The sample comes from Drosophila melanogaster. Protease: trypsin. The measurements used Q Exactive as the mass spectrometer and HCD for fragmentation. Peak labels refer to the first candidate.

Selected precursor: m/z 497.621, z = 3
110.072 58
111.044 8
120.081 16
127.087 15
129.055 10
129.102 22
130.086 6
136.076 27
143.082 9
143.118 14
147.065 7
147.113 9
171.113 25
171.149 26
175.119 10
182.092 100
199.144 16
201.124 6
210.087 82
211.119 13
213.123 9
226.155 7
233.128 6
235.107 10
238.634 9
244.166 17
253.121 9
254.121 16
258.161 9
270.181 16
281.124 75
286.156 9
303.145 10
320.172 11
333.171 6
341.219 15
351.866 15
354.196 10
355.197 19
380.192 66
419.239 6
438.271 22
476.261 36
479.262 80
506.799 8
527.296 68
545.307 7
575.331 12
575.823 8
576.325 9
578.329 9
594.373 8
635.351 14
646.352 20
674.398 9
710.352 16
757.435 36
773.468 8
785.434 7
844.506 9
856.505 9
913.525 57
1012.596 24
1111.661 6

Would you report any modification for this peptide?
Negative.

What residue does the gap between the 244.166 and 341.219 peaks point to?
Observed 97.053, residue mass 97.053, matched to proline (P).

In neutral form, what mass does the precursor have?
1489.841 Da [(m/z − 1.00728) × 3].

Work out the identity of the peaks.
147.113  y1
244.166  y2
341.219  y3
171.113  y3^2+
438.271  y4
594.373  y5
757.435  y6
527.296  b8^2+
575.823  b9^2+
129.102  y1-18
130.086  y1-17
226.155  y2-18
136.076  Imm-Y
576.325  b9^2+ 13C

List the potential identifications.
SKLYNKYRPPPK (prob. 98%)

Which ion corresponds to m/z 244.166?
The peak at m/z 244.166 belongs to y2, i.e. the last 2 residues (PK), charge 1+.